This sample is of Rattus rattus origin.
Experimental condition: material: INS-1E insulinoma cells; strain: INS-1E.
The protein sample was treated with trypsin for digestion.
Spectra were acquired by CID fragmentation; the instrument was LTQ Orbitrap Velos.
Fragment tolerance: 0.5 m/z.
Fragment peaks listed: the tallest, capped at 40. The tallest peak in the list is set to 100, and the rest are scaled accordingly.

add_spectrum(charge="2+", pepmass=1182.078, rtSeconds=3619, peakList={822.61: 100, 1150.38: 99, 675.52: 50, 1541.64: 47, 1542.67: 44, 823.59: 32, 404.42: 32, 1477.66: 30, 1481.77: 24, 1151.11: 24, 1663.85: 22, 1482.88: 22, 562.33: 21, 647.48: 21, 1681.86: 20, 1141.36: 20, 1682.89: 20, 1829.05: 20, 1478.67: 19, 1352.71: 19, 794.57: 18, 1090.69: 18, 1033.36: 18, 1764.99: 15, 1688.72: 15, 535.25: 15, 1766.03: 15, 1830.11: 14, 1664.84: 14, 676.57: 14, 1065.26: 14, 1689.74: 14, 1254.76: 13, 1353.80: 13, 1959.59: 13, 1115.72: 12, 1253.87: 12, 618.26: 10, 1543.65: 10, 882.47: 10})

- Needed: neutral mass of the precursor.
  The neutral mass is 2362.141 Da, from (m/z − 1.00728) × 2.

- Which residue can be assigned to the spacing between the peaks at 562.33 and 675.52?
  The gap comes to 113.19. The residue that fits is leucine or isoleucine (L/I), residue mass 113.08.

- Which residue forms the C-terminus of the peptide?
  That is aspartate (D).

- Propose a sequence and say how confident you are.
  [iTRAQ8plex]-VTGLFPGNYVESIM[Oxidation]HYTD
Est. probability: 99%

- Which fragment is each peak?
  404.42 b_1; 535.25 y_4; 562.33 b_3; 647.48 a_4; 675.52 b_4; 676.57 b_4 isotope; 794.57 a_5; 822.61 b_5; 823.59 b_5 isotope; 882.47 y_7; 1065.26 b_16++; 1090.69 b_8; 1115.72 b_17++; 1352.71 b_10; 1353.80 b_10 isotope; 1481.77 b_11; 1482.88 b_11 isotope; 1541.64 y_13; 1542.67 y_13 isotope; 1663.85 b_13-H2O; 1681.86 b_13; 1682.89 b_13 isotope; 1688.72 y_14; 1689.74 y_14 isotope; 1829.05 b_14; 1830.11 b_14 isotope